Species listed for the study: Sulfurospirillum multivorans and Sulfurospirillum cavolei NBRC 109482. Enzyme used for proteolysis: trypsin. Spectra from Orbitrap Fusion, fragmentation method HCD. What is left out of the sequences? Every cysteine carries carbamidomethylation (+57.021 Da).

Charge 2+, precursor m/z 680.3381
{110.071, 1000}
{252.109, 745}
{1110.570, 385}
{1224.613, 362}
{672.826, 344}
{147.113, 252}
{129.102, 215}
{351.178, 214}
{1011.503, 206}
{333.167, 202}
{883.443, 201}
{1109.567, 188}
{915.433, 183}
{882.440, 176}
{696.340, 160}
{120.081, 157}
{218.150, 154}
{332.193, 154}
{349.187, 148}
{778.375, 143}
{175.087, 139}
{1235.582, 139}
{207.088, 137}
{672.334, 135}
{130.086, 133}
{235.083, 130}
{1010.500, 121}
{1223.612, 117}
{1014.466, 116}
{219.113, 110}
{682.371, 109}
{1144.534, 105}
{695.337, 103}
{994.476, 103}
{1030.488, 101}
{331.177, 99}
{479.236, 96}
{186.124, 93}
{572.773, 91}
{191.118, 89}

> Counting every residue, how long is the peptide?
Residue count: 12.

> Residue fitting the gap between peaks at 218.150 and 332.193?
The spacing of 114.043 matches asparagine (N), whose residue mass is 114.043.

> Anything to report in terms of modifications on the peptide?
No modifications to list.

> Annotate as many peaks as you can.
  147.11 y1
  218.15 y2
  332.19 y3
  695.34 y6
  252.11 b2
  351.18 b3
  479.24 b4
  129.10 y1-H2O
  130.09 y1-NH3
  235.08 b2-NH3
  110.07 Imm-H
  120.08 Imm-F

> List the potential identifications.
HNVQSVSFENAK, probability 99%

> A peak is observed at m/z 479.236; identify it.
m/z 479.236: b4, the first 4 residues (HNVQ), charge 1+.

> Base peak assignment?
That peak, m/z 110.071, is Imm-H: the immonium ion of histidine.

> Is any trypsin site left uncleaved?
Missed cleavages: none.

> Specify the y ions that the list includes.
y1, y2, y3 and y6.